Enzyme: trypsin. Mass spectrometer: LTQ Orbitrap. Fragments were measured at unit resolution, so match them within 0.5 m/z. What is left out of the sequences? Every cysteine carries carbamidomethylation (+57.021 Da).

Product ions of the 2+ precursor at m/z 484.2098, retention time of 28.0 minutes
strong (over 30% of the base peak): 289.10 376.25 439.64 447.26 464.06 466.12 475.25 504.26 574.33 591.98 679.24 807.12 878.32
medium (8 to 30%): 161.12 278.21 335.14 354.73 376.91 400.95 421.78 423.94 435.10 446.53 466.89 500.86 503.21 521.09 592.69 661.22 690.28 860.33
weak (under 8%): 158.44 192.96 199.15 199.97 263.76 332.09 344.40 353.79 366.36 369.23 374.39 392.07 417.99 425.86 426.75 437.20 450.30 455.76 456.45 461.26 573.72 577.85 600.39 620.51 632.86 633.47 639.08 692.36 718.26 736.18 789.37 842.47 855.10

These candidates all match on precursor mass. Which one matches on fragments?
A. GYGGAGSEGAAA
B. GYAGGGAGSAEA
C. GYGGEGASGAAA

C - GYGGEGASGAAA. Matching the b and y ions to the spectrum gives 11 for A, 2 for B and 16 for C.

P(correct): 0.99
Matched peaks:
m/z 161.12: y2
m/z 192.96: a2
m/z 278.21: b3
m/z 289.10: y4
m/z 335.14: b4
m/z 376.25: y5
m/z 447.26: y6
m/z 464.06: b5
m/z 475.25: prec-H2O 2+
m/z 503.21: b6-H2O
m/z 504.26: y7
m/z 521.09: b6
m/z 591.98: b7
m/z 661.22: b8-H2O
m/z 679.24: b8
m/z 690.28: y9
m/z 718.26: b9-H2O
m/z 736.18: b9
m/z 789.37: b10-H2O
m/z 807.12: b10
m/z 860.33: b11-H2O
m/z 878.32: b11